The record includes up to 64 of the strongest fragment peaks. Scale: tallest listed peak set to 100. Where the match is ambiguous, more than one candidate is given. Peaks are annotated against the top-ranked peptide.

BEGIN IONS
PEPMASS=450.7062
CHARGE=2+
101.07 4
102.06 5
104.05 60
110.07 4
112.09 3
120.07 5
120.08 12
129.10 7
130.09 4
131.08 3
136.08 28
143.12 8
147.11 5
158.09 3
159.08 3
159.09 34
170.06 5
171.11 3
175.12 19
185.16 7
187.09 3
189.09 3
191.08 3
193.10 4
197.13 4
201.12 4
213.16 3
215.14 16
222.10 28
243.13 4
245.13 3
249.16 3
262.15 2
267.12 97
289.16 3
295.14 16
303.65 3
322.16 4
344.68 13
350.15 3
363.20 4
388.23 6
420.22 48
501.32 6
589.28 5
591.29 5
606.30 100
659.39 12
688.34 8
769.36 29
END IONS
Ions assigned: 175.12 is y1 +R, 262.15 is y2 +S, 363.20 is y3 +T, 420.22 is y4 +G, 606.30 is y5 +W, 303.65 is y5++, 769.36 is y6 +Y, 158.09 is y1-NH3, 245.13 is y2-NH3, 589.28 is y5-NH3, 295.14 is y5-NH3++, 267.12 is a2, 131.08 is int GT-CO, 159.08 is int GT, 189.09 is int TS, 322.16 is int YW-CO, 350.15 is int YW, 104.05 is immonium M, 112.09 is immonium R-NH3, 136.08 is immonium Y, 159.09 is immonium W
Peptide: MYWGTSR
Estimated probability: 99%
Also possible: none close
Precursor mass error: +2.1 ppm
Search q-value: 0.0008
Neutral mass: 899.398 Da
Termini: one end was not made by the enzyme
Order not shown by the fragments: none

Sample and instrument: Biological source: Mus musculus. Experimental condition: material: brain. Proteins were proteolysed with trypsin. Analysis was carried out on Q Exactive.